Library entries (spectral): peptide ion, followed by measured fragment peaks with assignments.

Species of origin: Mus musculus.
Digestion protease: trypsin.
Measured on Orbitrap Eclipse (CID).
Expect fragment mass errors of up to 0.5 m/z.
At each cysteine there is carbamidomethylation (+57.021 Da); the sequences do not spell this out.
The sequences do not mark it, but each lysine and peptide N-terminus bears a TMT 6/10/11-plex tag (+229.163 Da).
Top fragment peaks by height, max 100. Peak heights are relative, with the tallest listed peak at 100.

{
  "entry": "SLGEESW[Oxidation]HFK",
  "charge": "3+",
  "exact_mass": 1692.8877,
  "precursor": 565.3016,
  "mz_array": [1036.39,1035.40,1034.33,1017.26,977.20,975.75,974.66,973.42,972.45,833.39,832.32,815.30,814.30,770.35,768.92,755.05,746.39,745.32,734.58,733.85,733.04,731.92,724.79,700.37,689.15,670.52,669.08,661.35,660.31,659.31,655.96,651.76,651.00,645.68,642.13,617.25,616.34,605.39,604.47,597.04,596.60,588.39,587.62,586.56,577.73,572.46,559.53,558.07,557.46,556.55,555.14,553.73,551.30,550.51,549.74,548.02,546.70,544.01,540.84,539.90,537.92,535.78,534.56,533.22,532.00,531.37,530.46,529.49,526.86,526.01,525.31,524.37,523.35,522.80,522.14,521.19,515.45,511.45,508.79,505.28,501.15,499.67,494.28,489.32,487.28,475.44,466.71,432.27,431.72,430.83,423.21,422.63,377.17,376.24,331.88,330.78,285.06,248.03,230.33,174.92],
  "intensity_array": [8,30,34,5,4,5,8,9,4,12,24,6,15,46,12,7,25,42,5,4,6,5,28,7,5,5,5,25,54,5,6,6,7,9,5,18,23,7,5,5,5,6,7,62,9,17,76,5,9,71,10,66,7,12,23,14,5,62,5,31,7,5,5,6,5,13,7,12,6,4,6,42,100,9,19,15,7,8,12,6,5,10,5,10,7,30,9,5,7,5,13,15,14,66,4,90,6,6,17,4],
  "ann": ["","","b7","","","","","","","b6 M+1","b6","b6-H2O M+1","b6-H2O","","","","b5 M+1","b5","","","","","","","","","","y3 M+1","y3","","","","","","","","b4","","","","","","","b8++","","","precursor-H2O+++","","","","","","","","","","","","","y6++","","","","","","","","","","","","y2 M+1","y2","","","","","","b7-H2O++","y2-H2O","","","","","b3","y5++","","","","","","","y1 M+1","y1","","y3++","","","",""]
}
P(correct): 0.90